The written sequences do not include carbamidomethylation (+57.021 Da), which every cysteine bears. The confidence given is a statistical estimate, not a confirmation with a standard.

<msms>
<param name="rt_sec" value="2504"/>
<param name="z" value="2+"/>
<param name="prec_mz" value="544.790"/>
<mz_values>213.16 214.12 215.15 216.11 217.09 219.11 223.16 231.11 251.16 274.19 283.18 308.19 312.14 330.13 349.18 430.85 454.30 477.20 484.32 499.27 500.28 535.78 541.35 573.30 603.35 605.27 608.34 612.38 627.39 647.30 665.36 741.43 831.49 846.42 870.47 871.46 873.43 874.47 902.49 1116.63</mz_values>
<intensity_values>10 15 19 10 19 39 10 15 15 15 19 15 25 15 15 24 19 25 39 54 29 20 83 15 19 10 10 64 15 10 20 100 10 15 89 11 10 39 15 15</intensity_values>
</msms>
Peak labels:
274.19,y2 +VR
484.32,y4 +PI
541.35,y5 +G
612.38,y6 +A
741.43,y7 +E
870.47,y8 +E
219.11,b2 +AF
477.20,b4 +EE
535.78,parent-H2O^2
330.13,internal-EEA
Putative peptide: AFEEAGPIVR [99%]
Modified residues: none
Molecular formula: C49H77N13O15
Calculated mass: 1087.5662 Da
Share of listed intensity explained: 48%
Stretches of unproven order: A1-F2, P7-I8, V9-R10

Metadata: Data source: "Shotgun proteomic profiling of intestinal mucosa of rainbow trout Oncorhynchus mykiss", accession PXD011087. Organism: Oncorhynchus mykiss. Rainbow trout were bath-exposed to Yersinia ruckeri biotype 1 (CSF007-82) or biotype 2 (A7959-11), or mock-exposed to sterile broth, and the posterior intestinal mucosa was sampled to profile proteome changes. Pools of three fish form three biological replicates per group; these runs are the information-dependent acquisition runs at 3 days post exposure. Experimental condition: material: posterior intestinal mucosa; treatment: mock exposure (sterile tryptic soya broth); time: 3 days post exposure; extract: FASP tryptic digest. Protease for the digest: trypsin. The instrument was TripleTOF 5600.